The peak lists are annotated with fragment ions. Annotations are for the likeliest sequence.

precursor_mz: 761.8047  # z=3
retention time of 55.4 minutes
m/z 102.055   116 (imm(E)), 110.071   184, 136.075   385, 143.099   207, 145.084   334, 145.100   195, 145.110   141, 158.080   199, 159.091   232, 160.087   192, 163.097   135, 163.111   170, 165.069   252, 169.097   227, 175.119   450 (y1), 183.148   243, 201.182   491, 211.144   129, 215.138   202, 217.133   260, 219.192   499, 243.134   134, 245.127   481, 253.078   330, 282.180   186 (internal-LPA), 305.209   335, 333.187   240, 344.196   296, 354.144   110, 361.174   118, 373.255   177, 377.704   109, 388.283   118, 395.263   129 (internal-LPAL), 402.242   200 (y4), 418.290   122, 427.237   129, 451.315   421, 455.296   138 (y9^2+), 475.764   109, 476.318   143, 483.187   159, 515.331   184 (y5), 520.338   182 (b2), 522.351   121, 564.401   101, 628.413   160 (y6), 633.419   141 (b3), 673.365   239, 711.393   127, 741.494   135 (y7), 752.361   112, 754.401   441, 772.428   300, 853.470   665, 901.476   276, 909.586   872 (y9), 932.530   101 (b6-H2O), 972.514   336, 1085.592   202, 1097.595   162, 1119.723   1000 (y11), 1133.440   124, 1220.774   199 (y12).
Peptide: SK(itraq8)IESTLTPLPALIIGLGR
Est. probability: 99%
Calculated monoisotopic mass: 2282.3880 Da | Precursor error: +1.9 ppm | Intensity explained: 27% | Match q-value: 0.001 | Residues the ladder does not order: S1-K2, E4-L7, P9-L10, P11-A12, G16-G18

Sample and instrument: The sample is from Penaeus vannamei. Conditions of this sample: material: hepatopancreas; treatment: white spot syndrome virus infection; time: 12 h post infection. The digest was prepared with trypsin. MS/MS acquired on Q Exactive HF.